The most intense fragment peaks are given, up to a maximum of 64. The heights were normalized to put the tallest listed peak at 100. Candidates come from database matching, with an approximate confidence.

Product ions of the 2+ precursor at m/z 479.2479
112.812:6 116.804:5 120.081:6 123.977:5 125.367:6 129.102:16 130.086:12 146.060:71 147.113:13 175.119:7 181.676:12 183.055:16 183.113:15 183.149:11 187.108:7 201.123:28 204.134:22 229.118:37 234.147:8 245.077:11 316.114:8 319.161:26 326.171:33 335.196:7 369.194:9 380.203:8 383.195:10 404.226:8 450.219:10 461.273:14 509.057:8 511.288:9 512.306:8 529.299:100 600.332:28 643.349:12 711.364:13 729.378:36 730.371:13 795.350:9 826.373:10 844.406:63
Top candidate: IDEAPLDGK - almost certain
Modifications: none; Chemical formula: C41H68N10O16; Calculated mass: 956.4815 Da; Precursor error: -0.2 ppm; Backbone bonds with an ion: 7 of 8; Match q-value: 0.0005; Stretches of unproven order: P5-L6
Annotated peaks: 147.113 (y1 +K); 204.134 (y2 +G); 319.161 (y3 +D); 529.299 (y5 +PL); 600.332 (y6 +A); 729.378 (y7 +E); 844.406 (y8 +D); 229.118 (b2 +ID); 129.102 (y1-H2O); 130.086 (y1-NH3); 187.108 (y2-NH3); 511.288 (y5-H2O); 711.364 (y7-H2O); 201.123 (a2); 245.077 (DE internal); 316.114 (DEA internal); 326.171 (PLD internal); 383.195 (PLDG internal)

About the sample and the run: The sample derives from Arabidopsis thaliana. Sample details: material: leaf; extract: anti-GFP immunoprecipitate, on-bead tryptic digest. Enzyme: trypsin. The measurements were made on LTQ Orbitrap.